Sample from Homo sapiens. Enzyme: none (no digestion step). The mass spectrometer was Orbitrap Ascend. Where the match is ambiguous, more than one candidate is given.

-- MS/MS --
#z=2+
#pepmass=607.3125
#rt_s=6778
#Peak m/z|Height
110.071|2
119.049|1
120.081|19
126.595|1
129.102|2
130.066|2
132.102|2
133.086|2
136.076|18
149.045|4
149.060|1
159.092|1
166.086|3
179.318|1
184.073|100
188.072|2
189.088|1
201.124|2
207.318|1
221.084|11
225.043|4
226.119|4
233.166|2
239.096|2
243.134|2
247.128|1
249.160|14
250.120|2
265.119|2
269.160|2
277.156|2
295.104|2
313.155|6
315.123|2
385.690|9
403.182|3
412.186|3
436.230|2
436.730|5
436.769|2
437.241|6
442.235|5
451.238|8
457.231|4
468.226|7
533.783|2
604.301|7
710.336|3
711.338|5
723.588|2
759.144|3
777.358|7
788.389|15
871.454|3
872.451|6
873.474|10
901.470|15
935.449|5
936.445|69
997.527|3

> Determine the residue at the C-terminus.
Phenylalanine, symbol F.

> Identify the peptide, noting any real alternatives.
1. RYHFPSLFF, 98%

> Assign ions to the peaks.
| m/z | ion |
|---|---|
| 166.086 | y1 |
| 313.155 | y2 |
| 457.231 | b3 |
| 604.301 | b4 |
| 788.389 | b6 |
| 901.470 | b7 |
| 451.238 | b7^2 |
| 385.690 | b6-H2O^2 |
| 442.235 | b7-H2O^2 |
| 873.474 | a7 |
| 110.071 | immonium H |
| 120.081 | immonium F |
| 136.076 | immonium Y |

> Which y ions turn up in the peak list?
y1 and y2.

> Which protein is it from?
Collagen alpha-1(XVIII) chain (COL18A1, P39060), residues 496 to 504.

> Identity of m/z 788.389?
Assignment for m/z 788.389: b6, i.e. the first 6 residues (RYHFPS), charge 1+.

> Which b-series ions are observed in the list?
b3, b4, b6 and b7.